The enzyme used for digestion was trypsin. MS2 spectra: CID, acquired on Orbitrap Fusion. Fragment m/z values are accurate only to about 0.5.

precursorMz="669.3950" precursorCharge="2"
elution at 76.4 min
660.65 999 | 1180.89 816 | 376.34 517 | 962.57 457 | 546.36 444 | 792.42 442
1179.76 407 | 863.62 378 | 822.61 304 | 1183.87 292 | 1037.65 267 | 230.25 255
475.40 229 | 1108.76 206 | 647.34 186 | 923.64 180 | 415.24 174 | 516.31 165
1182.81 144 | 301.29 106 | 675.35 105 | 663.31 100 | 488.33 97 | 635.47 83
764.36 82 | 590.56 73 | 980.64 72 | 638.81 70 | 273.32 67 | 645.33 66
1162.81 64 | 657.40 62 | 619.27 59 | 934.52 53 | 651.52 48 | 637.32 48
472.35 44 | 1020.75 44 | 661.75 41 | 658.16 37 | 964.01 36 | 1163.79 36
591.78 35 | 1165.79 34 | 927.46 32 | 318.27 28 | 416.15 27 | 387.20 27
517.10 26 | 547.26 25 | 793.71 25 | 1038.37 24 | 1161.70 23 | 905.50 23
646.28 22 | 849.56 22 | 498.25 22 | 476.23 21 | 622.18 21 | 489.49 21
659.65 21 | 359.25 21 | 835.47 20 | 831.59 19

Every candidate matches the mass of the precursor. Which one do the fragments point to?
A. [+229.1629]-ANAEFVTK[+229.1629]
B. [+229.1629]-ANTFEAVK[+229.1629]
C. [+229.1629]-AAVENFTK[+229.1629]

Candidate B, [+229.1629]-ANTFEAVK[+229.1629].

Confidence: 99%
Fragment assignments: 376.34 y1, 475.40 y2, 546.36 y3, 675.35 y4, 822.61 y5, 923.64 y6, 1037.65 y7, 301.29 b1, 415.24 b2, 516.31 b3, 663.31 b4, 792.42 b5, 863.62 b6, 962.57 b7, 359.25 y1-NH3, 657.40 y4-H2O, 905.50 y6-H2O, 498.25 b3-H2O, 645.33 b4-H2O, 273.32 a1, 488.33 a3, 635.47 a4, 835.47 a6, 660.65 prec-H2O(2+), 416.15 b2 M+1, 476.23 y2 M+1, 547.26 y3 M+1, 646.28 b4-H2O M+1